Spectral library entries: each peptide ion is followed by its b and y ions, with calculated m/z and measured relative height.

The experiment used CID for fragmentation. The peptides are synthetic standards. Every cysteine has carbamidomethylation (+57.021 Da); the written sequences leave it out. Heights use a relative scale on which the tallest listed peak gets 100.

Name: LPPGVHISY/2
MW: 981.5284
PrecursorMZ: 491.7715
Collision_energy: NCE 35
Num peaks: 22
182.081 8 y1
211.144 21 b2
260.132 1 y4 2+
269.113 8 y2
301.176 1 b6 2+
308.197 1 b3
338.177 1 y6 2+
357.719 2 b7 2+
365.218 1 b4
382.197 3 y3
386.703 21 y7 2+
401.235 11 b8 2+
435.229 69 y8 2+
464.287 5 b5
519.256 4 y4
601.346 4 b6
618.325 1 y5
675.346 2 y6
714.430 8 b7
772.399 100 y7
801.462 8 b8
869.452 3 y8

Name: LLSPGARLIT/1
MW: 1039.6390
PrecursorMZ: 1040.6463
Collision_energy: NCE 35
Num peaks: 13
314.207 1 b3
411.260 1 b4
468.282 1 b5
502.335 4 y4
539.319 3 b6
573.372 5 y5
630.393 4 y6
695.420 54 b7
727.446 36 y7
808.504 41 b8
814.478 13 y8
921.588 100 b9
927.562 4 y9

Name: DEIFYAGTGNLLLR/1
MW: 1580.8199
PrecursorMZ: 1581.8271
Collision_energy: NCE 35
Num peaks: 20
505.229 1 b4
514.371 1 y4
628.414 1 y5
668.293 1 b5
685.436 2 y6
739.330 1 b6
786.483 1 y7
796.351 1 b7
843.505 3 y8
897.399 2 b8
914.542 3 y9
954.420 1 b9
1068.463 1 b10
1077.605 3 y10
1181.547 3 b11
1224.674 3 y11
1294.631 1 b12
1337.758 36 y12
1407.715 1 b13
1466.800 100 y13

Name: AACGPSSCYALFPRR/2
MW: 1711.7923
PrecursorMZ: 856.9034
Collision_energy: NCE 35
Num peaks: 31
303.112 10 b3
331.220 2 y2
360.134 6 b4
428.273 22 y3
457.186 2 b5
541.782 10 y8 2+
544.218 7 b6
575.341 23 y4
585.298 22 y9 2+
628.814 17 y10 2+
631.250 8 b7
677.340 58 y11 2+
688.425 17 y5
705.851 94 y12 2+
759.462 16 y6
785.866 100 y13 2+
791.281 12 b8
821.385 29 y14 2+
922.526 16 y7
954.344 10 b9
1025.381 23 b10
1082.556 15 y8
1138.466 21 b11
1169.588 10 y9
1256.620 2 y10
1285.534 24 b12
1353.673 5 y11
1382.587 1 b13
1410.695 7 y12
1538.688 71 b14
1570.725 1 y13

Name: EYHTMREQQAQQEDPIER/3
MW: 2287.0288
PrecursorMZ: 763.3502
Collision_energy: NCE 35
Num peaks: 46
257.653 1 y4 2+
266.114 1 b4 2+
293.113 1 b2
304.162 2 y2
315.166 1 y5 2+
409.684 1 b6 2+
417.246 1 y3
430.172 7 b3
443.717 1 y7 2+
474.206 2 b7 2+
507.746 1 y8 2+
514.298 100 y4
531.220 2 b4
538.235 6 b8 2+
543.265 3 y9 2+
602.264 7 b9 2+
607.294 3 y10 2+
629.325 35 y5
637.783 14 b10 2+
662.260 3 b5
671.323 3 y11 2+
701.812 16 b11 2+
735.845 2 y12 2+
758.368 2 y6
813.895 13 y13 2+
818.361 2 b6
830.363 12 b13 2+
879.415 66 y14 2+
886.427 31 y7
887.876 34 b14 2+
929.939 44 y15 2+
936.402 1 b15 2+
947.404 2 b7
998.469 13 y16 2+
1014.485 16 y8
1057.466 9 b17 2+
1075.463 4 b8
1085.522 14 y9
1203.521 3 b9
1213.581 3 y10
1274.558 3 b10
1341.639 1 y11
1402.617 1 b11
1470.682 1 y12
1757.823 1 y14
1774.745 1 b14

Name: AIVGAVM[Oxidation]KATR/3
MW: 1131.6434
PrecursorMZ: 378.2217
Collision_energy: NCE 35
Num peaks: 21
175.119 1 y1
185.128 10 b2
238.153 1 y4 2+
276.167 1 y2
284.197 2 b3
311.671 1 y5 2+
341.218 1 b4
347.204 1 y3
361.205 1 y6 2+
393.731 1 b8 2+
396.723 1 y7 2+
412.255 1 b5
425.234 15 y8 2+
429.249 1 b9 2+
474.768 100 y9 2+
475.299 100 y4
511.324 1 b6
531.310 1 y10 2+
622.334 1 y5
658.359 1 b7
721.403 1 y6

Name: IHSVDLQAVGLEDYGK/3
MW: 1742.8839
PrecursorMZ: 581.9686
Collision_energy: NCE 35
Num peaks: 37
204.134 2 y2
219.129 1 b4 2+
251.150 1 b2
306.137 1 y5 2+
333.184 1 b6 2+
338.182 1 b3
362.679 3 y6 2+
367.198 4 y3
391.190 2 y7 2+
397.214 11 b7 2+
432.732 52 b8 2+
437.251 1 b4
440.724 17 y8 2+
476.243 11 y9 2+
482.225 67 y4
482.267 67 b9 2+
510.777 21 b10 2+
540.272 2 y10 2+
552.278 2 b5
567.319 33 b11 2+
596.814 1 y11 2+
611.267 25 y5
631.841 13 b12 2+
665.362 2 b6
689.354 6 b13 2+
724.351 22 y6
747.378 1 y14 2+
770.886 16 b14 2+
781.373 100 y7
793.420 8 b7
799.396 6 b15 2+
864.457 31 b8
880.441 11 y8
951.478 8 y9
963.526 2 b9
1020.547 3 b10
1079.537 1 y10

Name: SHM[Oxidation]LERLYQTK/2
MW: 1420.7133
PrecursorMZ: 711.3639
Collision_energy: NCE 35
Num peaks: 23
225.098 19 b2
248.160 24 y2
307.634 2 b5 2+
372.134 45 b3
376.219 19 y3
442.226 18 b7 2+
469.259 22 y7 2+
485.218 35 b4
539.282 62 y4
587.787 100 b9 2+
599.318 52 y9 2+
614.260 32 b5
638.311 96 b10 2+
652.366 39 y5
770.361 21 b6
808.468 34 y6
883.445 31 b7
937.510 29 y7
1046.509 51 b8
1050.594 43 y8
1174.567 65 b9
1197.630 39 y9
1275.615 38 b10

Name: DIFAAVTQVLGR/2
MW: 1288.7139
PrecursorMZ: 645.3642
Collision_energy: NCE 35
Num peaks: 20
229.118 2 b2
232.140 61 y2
345.224 15 y3
376.187 7 b3
444.293 21 y4
447.224 7 b4
518.261 16 b5
531.309 16 y10 2+
572.352 14 y5
617.329 28 b6
673.399 35 y6
718.377 14 b7
772.468 19 y7
843.505 15 y8
846.436 10 b8
914.542 9 y9
945.504 20 b9
1058.588 100 b10
1061.610 5 y10
1115.609 9 b11

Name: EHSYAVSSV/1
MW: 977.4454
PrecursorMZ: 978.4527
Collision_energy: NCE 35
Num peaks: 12
292.150 1 y3
354.141 2 b3
391.219 2 y4
462.256 1 y5
517.204 7 b4
588.241 25 b5
625.319 7 y6
687.310 100 b6
712.351 6 y7
774.342 33 b7
849.410 4 y8
861.374 34 b8

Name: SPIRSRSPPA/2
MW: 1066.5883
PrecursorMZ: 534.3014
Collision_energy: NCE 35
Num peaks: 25
185.092 8 b2
187.108 36 y2
264.150 3 y5 2+
271.158 1 b5 2+
284.160 100 y3
298.176 4 b3
349.209 35 b6 2+
371.193 17 y4
385.717 8 y7 2+
392.725 25 b7 2+
441.251 8 b8 2+
442.259 9 y8 2+
454.277 19 b4
489.778 14 b9 2+
490.785 24 y9 2+
527.294 8 y5
541.309 8 b5
614.326 37 y6
697.410 15 b6
770.427 1 y7
784.442 8 b7
881.495 1 b8
883.511 1 y8
978.548 1 b9
980.564 1 y9

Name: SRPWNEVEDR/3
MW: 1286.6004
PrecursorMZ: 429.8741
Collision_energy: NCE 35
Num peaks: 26
171.100 1 b3 2+
175.119 8 y1
210.098 2 y3 2+
244.140 15 b2
259.632 10 y4 2+
264.140 2 b4 2+
290.146 7 y2
321.161 20 b5 2+
324.153 5 y5 2+
341.193 3 b3
381.175 6 y6 2+
385.683 100 b6 2+
419.188 100 y3
435.217 7 b7 2+
474.215 1 y7 2+
499.738 6 b8 2+
518.257 47 y4
522.741 31 y8 2+
527.273 12 b4
557.252 5 b9 2+
600.791 2 y9 2+
641.315 5 b5
647.299 13 y5
761.342 1 y6
770.358 12 b6
869.426 1 b7

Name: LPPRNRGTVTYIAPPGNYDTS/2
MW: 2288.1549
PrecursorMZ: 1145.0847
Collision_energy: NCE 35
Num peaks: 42
322.124 1 y3
464.298 1 b4
485.188 1 y4
578.341 1 b5
599.231 1 y5
628.349 1 b11 2+
656.252 1 y6
720.410 1 b13 2+
734.442 1 b6
753.305 4 y7
768.936 1 b14 2+
791.464 1 b7
817.462 1 b15 2+
845.973 2 b16 2+
850.358 37 y8
856.418 1 y16 2+
892.511 1 b8
902.995 5 b17 2+
913.439 1 y17 2+
921.395 6 y9
984.526 5 b18 2+
991.490 2 y18 2+
991.580 2 b9
1040.016 15 y19 2+
1042.040 100 b19 2+
1088.543 4 y20 2+
1092.563 6 b20 2+
1092.627 6 b10
1197.542 1 y11
1255.691 1 b11
1298.590 1 y12
1368.775 2 b12
1397.658 2 y13
1439.812 8 b13
1498.706 1 y14
1536.865 1 b14
1555.728 1 y15
1690.939 1 b16
1711.829 1 y16
1825.871 1 y17
1968.045 1 b18
1981.973 1 y18

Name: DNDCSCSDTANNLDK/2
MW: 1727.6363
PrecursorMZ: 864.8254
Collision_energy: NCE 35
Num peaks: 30
262.140 14 y2
345.104 17 b3
375.224 21 y3
489.230 39 y9 2+
489.267 39 y4
505.135 18 b4
569.246 2 y10 2+
592.167 15 b5
603.310 92 y5
612.762 2 y11 2+
674.347 69 y6
692.777 32 y12 2+
750.290 51 y13 2+
752.197 20 b6
775.394 73 y7
807.312 13 y14 2+
839.229 26 b7
890.421 59 y8
954.256 31 b8
977.453 100 y9
1055.304 28 b9
1126.341 34 b10
1137.484 80 y10
1224.516 97 y11
1240.384 21 b11
1354.427 18 b12
1384.547 27 y12
1467.511 31 b13
1499.574 10 y13
1582.538 23 b14